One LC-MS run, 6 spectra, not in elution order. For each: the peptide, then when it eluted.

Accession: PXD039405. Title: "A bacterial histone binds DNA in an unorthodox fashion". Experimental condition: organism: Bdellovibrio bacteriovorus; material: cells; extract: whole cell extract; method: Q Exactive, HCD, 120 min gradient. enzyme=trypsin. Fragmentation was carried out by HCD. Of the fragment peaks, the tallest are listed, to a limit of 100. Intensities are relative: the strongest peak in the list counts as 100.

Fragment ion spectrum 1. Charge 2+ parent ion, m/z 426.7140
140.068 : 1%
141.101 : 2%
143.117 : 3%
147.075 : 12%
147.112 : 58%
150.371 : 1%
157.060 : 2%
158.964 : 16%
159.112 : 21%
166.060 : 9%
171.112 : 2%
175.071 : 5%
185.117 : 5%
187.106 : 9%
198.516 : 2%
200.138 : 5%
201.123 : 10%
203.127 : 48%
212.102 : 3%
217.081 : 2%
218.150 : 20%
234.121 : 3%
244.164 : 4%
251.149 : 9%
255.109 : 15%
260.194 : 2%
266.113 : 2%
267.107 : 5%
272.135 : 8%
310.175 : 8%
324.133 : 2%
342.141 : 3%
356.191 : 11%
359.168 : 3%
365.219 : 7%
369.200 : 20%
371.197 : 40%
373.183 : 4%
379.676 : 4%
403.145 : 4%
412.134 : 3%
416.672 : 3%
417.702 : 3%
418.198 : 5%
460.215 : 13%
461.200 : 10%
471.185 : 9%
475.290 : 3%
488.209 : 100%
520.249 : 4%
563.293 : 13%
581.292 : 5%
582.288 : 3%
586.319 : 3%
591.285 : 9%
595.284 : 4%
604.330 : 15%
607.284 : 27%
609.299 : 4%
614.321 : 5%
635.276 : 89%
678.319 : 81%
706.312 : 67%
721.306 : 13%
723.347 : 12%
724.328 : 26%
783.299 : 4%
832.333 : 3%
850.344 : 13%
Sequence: DRSEFAK, very high
Annotation:
  147.112 y1
  218.150 y2
  365.219 y3
  581.292 y5
  369.200 y6^2+
  272.135 b2
  359.168 b3
  488.209 b4
  635.276 b5
  706.312 b6
  200.138 y2-H2O
  201.123 y2-NH3
  255.109 b2-NH3
  342.141 b3-NH3
  471.185 b4-NH3
  460.215 a4
  607.284 a5
  678.319 a6
  418.198 parent-NH3^2+
  217.081 internal SE
  373.183 internal RSE
  520.249 internal RSEF
Recorded at 33.1 min

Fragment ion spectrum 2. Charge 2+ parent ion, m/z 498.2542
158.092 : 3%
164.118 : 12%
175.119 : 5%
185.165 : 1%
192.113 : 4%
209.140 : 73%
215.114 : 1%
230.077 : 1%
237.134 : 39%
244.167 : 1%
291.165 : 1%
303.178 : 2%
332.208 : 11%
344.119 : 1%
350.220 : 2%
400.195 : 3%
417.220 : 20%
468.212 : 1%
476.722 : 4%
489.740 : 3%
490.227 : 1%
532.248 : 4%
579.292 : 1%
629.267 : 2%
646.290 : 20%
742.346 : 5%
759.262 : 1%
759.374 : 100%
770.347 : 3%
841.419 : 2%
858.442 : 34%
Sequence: HVLNDNAGR, very high
Annotation:
  175.119 y1
  303.178 y3
  417.220 y4
  532.248 y5
  646.290 y6
  759.374 y7
  858.442 y8
  237.134 b2
  350.220 b3
  579.292 b5
  158.092 y1-NH3
  215.114 y2-NH3
  400.195 y4-NH3
  629.267 y6-NH3
  742.346 y7-NH3
  841.419 y8-NH3
  332.208 b3-H2O
  209.140 a2
  489.740 parent-NH3^2+
  230.077 internal ND
  344.119 internal NDN
Recorded at 32.4 min

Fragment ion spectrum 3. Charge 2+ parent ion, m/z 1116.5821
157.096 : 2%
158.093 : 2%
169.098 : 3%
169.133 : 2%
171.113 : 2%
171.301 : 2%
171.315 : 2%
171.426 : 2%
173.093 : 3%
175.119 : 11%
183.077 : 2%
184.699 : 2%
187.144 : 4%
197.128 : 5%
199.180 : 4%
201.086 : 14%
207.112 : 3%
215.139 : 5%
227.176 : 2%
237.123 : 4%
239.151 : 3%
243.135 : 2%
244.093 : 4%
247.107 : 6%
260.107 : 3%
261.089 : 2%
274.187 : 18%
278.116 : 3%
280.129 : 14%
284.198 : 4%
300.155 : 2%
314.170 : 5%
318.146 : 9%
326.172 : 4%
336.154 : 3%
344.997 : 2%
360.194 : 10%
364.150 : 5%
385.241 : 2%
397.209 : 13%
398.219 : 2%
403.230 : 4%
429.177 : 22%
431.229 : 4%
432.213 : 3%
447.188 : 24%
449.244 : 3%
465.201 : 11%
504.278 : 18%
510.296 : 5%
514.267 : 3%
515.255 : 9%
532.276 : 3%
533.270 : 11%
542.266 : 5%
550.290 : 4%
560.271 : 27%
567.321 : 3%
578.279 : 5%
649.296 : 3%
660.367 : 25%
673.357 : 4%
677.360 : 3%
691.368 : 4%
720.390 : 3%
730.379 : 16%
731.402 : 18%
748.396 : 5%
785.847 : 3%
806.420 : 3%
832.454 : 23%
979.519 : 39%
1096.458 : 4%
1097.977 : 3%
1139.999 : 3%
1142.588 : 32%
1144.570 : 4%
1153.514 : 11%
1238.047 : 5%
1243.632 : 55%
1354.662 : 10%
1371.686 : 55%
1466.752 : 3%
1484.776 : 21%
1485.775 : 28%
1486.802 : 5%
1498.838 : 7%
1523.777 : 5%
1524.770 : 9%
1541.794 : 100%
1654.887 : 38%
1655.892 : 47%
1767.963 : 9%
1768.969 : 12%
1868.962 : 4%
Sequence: EAYTLLGLQTYFTAGVTEVR, very high
Annotation:
  175.119 y1
  274.187 y2
  403.230 y3
  504.278 y4
  660.367 y6
  731.402 y7
  832.454 y8
  979.519 y9
  1142.588 y10
  1243.632 y11
  1371.686 y12
  1484.776 y13
  1541.794 y14
  1654.887 y15
  1767.963 y16
  201.086 b2
  364.150 b3
  465.201 b4
  578.279 b5
  691.368 b6
  748.396 b7
  158.093 y1-NH3
  1354.662 y12-NH3
  1466.752 y13-H2O
  1523.777 y14-H2O
  1524.770 y14-NH3
  183.077 b2-H2O
  447.188 b4-H2O
  560.271 b5-H2O
  673.357 b6-H2O
  730.379 b7-H2O
  173.093 a2
  336.154 a3
  550.290 a5
  720.390 a7
  157.096 internal GV
  171.113 internal LG
  187.144 internal TL-CO
  197.128 internal TL-H2O
  199.180 internal LL-CO
  215.139 internal TL
  227.176 internal LL
  284.198 internal LLG
  1485.775 y13 M+1
  1655.892 y15 M+1
  1768.969 y16 M+1
Recorded at 137.4 min

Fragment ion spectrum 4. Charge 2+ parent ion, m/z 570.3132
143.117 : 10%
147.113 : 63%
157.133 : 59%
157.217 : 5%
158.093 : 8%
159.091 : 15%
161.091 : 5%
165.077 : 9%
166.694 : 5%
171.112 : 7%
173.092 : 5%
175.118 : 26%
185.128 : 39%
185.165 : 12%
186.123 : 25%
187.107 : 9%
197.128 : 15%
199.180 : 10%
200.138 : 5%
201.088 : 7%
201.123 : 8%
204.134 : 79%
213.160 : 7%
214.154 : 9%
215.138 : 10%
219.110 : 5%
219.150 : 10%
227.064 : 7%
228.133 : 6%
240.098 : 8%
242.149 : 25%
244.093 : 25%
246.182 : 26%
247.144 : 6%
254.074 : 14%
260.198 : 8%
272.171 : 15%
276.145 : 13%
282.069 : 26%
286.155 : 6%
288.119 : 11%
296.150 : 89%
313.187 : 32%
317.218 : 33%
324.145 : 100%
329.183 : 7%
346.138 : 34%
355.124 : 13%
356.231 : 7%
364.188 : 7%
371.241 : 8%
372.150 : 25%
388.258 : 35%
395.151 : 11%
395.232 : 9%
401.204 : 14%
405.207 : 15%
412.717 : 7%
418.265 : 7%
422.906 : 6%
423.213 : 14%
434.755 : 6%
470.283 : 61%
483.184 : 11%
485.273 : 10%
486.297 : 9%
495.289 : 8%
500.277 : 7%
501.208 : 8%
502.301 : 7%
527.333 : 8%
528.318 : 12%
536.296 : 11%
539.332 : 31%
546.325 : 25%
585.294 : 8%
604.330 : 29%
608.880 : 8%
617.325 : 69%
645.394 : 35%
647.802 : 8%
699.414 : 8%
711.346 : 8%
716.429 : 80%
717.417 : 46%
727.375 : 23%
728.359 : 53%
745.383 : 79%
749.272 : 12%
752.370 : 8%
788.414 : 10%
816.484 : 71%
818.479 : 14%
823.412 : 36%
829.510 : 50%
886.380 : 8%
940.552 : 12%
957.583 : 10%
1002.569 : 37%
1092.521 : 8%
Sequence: HWVITDALGK, very high
Annotation:
  147.113 y1
  204.134 y2
  317.218 y3
  388.258 y4
  604.330 y6
  717.417 y7
  816.484 y8
  1002.569 y9
  324.145 b2
  423.213 b3
  536.296 b4
  752.370 b6
  823.412 b7
  186.123 y2-H2O
  187.107 y2-NH3
  485.273 y5-H2O
  405.207 b3-H2O
  296.150 a2
  242.149 internal ALG
  288.119 internal TDA
  401.204 internal ITDA
  159.091 immonium W
Recorded at 91.8 min

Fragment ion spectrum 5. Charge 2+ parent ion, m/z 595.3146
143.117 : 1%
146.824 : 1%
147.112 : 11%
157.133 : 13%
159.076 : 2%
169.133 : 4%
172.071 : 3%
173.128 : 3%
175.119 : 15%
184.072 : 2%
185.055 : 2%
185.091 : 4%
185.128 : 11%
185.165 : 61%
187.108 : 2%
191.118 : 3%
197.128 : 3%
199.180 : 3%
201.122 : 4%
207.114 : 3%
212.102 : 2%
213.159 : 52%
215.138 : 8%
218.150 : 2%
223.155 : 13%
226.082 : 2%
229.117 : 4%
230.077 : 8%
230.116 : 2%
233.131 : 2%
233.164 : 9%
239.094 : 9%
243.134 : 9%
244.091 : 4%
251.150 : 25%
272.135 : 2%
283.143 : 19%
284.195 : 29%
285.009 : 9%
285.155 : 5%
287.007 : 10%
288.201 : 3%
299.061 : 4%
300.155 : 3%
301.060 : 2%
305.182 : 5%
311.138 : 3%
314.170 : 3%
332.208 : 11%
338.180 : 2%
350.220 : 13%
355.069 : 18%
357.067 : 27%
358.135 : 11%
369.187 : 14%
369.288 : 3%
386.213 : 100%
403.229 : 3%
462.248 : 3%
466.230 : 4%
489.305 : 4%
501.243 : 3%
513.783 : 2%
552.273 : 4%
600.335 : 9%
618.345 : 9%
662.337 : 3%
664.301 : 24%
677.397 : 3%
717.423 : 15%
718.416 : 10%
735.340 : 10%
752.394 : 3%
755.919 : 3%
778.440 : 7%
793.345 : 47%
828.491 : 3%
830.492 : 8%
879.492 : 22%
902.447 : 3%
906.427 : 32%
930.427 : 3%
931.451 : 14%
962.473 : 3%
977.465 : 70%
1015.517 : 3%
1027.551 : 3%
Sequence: VIAIEYDPNR, very high
Annotation:
  175.119 y1
  386.213 y3
  501.243 y4
  664.301 y5
  793.345 y6
  906.427 y7
  977.465 y8
  213.159 b2
  284.195 b3
  1015.517 b9
  272.135 y2-NH3
  369.187 y3-NH3
  185.165 a2
  157.133 internal IA-CO
  185.128 internal IA
  212.102 internal PN
  215.138 internal IE-CO
  243.134 internal IE
  314.170 internal AIE
Recorded at 85.8 min

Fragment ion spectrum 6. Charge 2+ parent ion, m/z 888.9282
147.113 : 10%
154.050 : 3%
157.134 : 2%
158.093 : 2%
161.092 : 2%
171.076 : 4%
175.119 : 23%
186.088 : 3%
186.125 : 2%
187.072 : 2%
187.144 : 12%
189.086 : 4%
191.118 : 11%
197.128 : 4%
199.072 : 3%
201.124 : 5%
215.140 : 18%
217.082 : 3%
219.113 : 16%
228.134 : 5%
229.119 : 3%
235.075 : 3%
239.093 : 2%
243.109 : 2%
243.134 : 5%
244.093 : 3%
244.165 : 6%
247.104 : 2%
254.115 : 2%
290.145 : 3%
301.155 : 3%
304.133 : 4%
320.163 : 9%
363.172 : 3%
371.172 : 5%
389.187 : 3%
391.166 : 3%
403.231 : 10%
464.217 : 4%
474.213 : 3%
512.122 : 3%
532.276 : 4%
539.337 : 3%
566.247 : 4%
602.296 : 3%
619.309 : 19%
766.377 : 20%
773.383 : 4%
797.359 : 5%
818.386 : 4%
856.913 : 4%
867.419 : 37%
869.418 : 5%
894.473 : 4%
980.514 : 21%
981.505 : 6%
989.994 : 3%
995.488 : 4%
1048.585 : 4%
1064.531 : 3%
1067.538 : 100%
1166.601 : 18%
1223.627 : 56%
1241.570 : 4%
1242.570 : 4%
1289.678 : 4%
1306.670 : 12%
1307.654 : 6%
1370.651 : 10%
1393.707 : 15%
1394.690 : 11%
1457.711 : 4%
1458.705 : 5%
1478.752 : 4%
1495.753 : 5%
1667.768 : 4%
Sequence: AFTSM[+15.9949]GVSLTFSELDR, very high
Annotation:
  175.119 y1
  290.145 y2
  403.231 y3
  532.276 y4
  619.309 y5
  766.377 y6
  867.419 y7
  980.514 y8
  1067.538 y9
  1166.601 y10
  1223.627 y11
  1370.651 y12
  1457.711 y13
  219.113 b2
  320.163 b3
  797.359 b8
  158.093 y1-NH3
  1306.670 y12-CH4SO
  1393.707 y13-CH4SO
  389.187 b4-H2O
  191.118 a2
  161.092 internal TS-CO
  171.076 internal TS-H2O
  187.144 internal LT-CO
  189.086 internal TS
  197.128 internal LT-H2O
  199.072 internal SE-H2O
  201.124 internal SL
  215.140 internal LT
  217.082 internal SE
  229.119 internal LD
  235.075 internal SM[+15.9949]
  243.134 internal EL
  304.133 internal M[+15.9949]GV
  391.166 internal SM[+15.9949]GV
  1458.705 y13 M+1
Recorded at 122.8 min